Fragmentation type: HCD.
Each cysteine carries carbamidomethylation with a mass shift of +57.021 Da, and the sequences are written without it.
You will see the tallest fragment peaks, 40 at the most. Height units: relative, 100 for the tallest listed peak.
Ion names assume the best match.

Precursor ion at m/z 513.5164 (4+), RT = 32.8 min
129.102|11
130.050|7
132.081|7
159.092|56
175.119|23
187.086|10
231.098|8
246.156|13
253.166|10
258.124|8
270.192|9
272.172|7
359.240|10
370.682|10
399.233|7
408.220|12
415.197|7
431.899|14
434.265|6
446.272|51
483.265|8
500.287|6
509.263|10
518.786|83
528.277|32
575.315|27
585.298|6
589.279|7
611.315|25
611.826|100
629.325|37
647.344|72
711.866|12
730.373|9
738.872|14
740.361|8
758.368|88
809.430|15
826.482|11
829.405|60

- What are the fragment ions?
  175.119 y1 +R, 246.156 y2 +A, 359.240 y3 +L, 446.272 y4 +S, 575.315 y5 +E, 809.430 y7 +PH, 483.265 y8^2 +R, 518.786 y9^2 +A, 611.826 y10^2 +W, 408.220 y10^3, 647.344 y11^2 +A, 431.899 y11^3, 711.866 y12^2 +E, 270.192 b2 +LR, 399.233 b3 +E, 528.277 b4 +E, 629.325 b5 +T, 758.368 b6 +E, 829.405 b7 +A, 738.872 b12^2, 253.166 b2-NH3, 611.315 b5-H2O, 740.361 b6-H2O, 370.682 b6-H2O^2, 730.373 a6, 509.263 parent-NH3^4, 231.098 int. ET, 258.124 int. AW, 415.197 int. REE, 159.092 imm W

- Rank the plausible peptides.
  1) LREETEAWARPHESLAR 99%

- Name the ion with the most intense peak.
  The peak at m/z 611.826 comes from y10^2, that is, the last 10 residues (WARPHESLAR), charge 2+.

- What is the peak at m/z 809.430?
  m/z 809.430 = y7; the last 7 residues (PHESLAR), charge 1+.

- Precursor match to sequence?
  Using the theoretical m/z of 513.5159, one obtains an error of +1.0 ppm.

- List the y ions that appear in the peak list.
  y1, y2, y3, y4, y5, y7, y8, y9, y10, y11 and y12.